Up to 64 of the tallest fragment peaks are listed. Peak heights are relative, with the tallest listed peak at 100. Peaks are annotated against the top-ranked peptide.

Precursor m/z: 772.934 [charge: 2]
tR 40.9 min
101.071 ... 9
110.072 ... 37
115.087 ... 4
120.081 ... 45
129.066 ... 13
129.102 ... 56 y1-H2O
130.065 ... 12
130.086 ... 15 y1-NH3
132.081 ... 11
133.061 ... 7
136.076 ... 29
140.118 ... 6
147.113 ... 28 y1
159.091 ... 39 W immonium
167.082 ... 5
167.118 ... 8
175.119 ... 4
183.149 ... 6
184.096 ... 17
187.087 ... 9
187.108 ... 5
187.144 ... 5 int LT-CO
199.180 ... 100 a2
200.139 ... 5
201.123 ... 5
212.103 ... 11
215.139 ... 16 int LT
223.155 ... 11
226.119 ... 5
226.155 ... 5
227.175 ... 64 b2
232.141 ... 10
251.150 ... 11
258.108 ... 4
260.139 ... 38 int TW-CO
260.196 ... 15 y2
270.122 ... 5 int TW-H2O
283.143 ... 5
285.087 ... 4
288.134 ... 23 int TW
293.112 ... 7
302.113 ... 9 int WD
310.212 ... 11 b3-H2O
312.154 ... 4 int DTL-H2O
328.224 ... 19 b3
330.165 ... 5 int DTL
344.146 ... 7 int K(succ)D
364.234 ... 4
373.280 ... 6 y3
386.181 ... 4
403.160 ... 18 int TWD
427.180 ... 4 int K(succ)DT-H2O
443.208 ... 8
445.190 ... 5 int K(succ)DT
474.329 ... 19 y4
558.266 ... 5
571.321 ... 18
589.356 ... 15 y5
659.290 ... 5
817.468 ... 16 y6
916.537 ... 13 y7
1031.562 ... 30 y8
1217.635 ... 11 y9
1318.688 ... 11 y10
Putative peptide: LLTWDVK(succ)DTLIK
Match confidence: 99%
Formula: C72H117N15O22 | Bonds covered: 10 of 11 | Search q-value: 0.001 | Taxon: Mus musculus | Measured neutral mass: 1543.853 Da | Order not fixed by the main ion series: none

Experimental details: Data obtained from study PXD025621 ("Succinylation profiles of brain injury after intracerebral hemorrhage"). The origin of the sample is Mus musculus. The study asks how lysine succinylation of brain proteins changes after intracerebral hemorrhage in mice. Hemorrhage was induced by collagenase injection into the left striatum, with saline-injected sham controls. Brain tissue was taken 3 days later for label-free quantitative succinylproteomics, with three biological replicates per group. Conditions of this sample: strain: C57BL/6; material: brain tissue; treatment: sham (saline injection); time: 3 days after surgery; extract: succinyllysine-enriched peptides. Protease for the digest: trypsin. Precursors were fragmented using HCD; instrument: Q Exactive HF.